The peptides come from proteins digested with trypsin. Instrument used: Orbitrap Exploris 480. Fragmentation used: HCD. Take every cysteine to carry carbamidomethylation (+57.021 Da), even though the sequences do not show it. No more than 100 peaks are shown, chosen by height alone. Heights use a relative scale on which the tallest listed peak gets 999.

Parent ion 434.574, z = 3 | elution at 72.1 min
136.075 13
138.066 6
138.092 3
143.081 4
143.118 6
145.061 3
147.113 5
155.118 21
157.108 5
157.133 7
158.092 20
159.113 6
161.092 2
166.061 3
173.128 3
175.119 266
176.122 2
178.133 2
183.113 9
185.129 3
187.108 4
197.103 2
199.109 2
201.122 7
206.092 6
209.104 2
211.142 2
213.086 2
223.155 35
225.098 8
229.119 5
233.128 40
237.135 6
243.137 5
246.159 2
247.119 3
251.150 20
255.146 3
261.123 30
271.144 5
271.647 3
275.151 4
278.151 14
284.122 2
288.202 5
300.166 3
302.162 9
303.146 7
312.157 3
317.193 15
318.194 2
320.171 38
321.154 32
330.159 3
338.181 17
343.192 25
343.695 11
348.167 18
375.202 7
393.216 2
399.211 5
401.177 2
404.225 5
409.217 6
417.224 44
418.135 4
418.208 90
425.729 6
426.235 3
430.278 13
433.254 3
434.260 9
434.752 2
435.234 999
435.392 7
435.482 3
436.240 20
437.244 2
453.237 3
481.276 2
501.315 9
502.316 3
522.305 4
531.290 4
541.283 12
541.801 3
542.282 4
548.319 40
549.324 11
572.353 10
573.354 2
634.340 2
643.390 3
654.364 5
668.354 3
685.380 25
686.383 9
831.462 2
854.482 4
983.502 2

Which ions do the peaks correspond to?
  175.12 y1
  246.16 y2
  317.19 y3
  430.28 y4
  501.32 y5
  572.35 y6
  643.39 y7
  831.46 y9
  229.12 b2
  157.11 y1-H2O
  158.09 y1-NH3
  300.17 y3-NH3
  453.24 b4-H2O
  201.12 a2
  176.12 y1 isotope
  318.19 y3 isotope
  502.32 y5 isotope
  573.35 y6 isotope

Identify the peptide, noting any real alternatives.
1. EVLESTAAALAAR (confidence 99%)
Likely also present: GSVSHLAVESLLHQTR [z=4] - b2 145.06, y3 404.23, y4 541.28, y5 654.36, y7 854.48